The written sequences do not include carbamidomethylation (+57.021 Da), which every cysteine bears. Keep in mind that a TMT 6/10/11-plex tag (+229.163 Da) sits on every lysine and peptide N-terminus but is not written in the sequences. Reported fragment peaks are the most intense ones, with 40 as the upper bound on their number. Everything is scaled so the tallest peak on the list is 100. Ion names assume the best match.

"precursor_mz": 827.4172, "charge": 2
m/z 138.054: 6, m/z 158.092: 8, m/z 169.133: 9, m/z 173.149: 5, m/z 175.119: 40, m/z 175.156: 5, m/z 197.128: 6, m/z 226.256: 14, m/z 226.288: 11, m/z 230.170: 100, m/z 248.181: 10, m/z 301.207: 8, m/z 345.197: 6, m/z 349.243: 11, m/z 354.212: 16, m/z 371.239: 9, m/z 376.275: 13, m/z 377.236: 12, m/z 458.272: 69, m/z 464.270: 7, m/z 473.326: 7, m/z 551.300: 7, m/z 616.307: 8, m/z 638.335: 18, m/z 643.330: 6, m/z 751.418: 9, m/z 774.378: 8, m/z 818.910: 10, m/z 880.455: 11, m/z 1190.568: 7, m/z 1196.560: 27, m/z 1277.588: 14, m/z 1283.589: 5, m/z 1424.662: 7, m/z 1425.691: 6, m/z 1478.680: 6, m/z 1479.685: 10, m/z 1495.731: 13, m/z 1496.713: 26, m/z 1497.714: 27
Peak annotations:
mz,ion
175.12,y1 +R
371.24,y3 +PV
458.27,y4 +S
774.38,y7 +NSD
1190.57,y11
1277.59,y12 +S
377.24,b1 +F
464.27,b2 +S
551.30,b3 +S
638.34,b4 +S
751.42,b5 +I
880.46,b6 +E
1196.56,b9 +NSD
1283.59,b10 +S
158.09,y1-NH3
354.21,y3-NH3
349.24,a1
818.91,parent-NH3²⁺
169.13,int(PV-CO)
197.13,int(PV)
230.17,whole tag
Peptide matches:
- FSSSIENSDSPVR (confidence 99%)
Mods: only the fixed ones
Formula: C67[13C]4H113N18[15N]O26
Calculated monoisotopic mass: 1652.8209 Da
Precursor error: -0.6 ppm
Share of listed intensity explained: 67%
Bonds covered: 9 of 12
Protein: Supervillin (SVIL, O95425)
Residues the ladder does not order: N7-D9, P11-V12

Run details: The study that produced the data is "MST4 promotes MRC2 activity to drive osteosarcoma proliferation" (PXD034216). Organism of origin: Homo sapiens. The sample: strain: SaOS-2; material: osteosarcoma cells; tmt mix: MST4 overexpression and empty vector control, three replicates each. Protease: trypsin. Fragmentation was carried out by HCD, with Orbitrap Fusion as the instrument.